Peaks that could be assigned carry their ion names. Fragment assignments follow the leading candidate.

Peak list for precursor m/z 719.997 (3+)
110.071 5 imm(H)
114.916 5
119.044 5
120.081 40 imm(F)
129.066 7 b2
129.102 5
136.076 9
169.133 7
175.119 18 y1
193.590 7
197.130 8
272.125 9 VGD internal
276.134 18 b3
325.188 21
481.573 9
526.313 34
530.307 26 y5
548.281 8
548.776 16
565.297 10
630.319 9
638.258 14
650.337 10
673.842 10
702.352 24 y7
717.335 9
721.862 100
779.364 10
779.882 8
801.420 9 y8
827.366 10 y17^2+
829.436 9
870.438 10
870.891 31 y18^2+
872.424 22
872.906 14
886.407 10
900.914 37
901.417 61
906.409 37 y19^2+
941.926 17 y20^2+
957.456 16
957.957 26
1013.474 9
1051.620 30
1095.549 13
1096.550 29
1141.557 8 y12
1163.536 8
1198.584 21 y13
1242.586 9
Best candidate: GAFAASGTC(+57.02)HGGPDAVGDGLGQR (99%)
PTMs: carbamidomethylation on C9 | Chemical formula: C88H136N30O32S | Intensity explained: 31% | Cleavages seen: 11 of 22 | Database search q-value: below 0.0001 | Protein match: phosphoserine phosphatase (TGME49_222900, S8GU25) | Organism: Toxoplasma gondii | Measured neutral mass: 2156.969 Da

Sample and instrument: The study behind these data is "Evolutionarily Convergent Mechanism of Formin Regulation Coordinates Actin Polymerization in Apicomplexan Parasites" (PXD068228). Source species: Toxoplasma gondii ME49. Sample conditions: strain: ME49; extract: in-gel tryptic digest. Proteins were subjected to digestion with trypsin. Data were collected on Orbitrap Eclipse.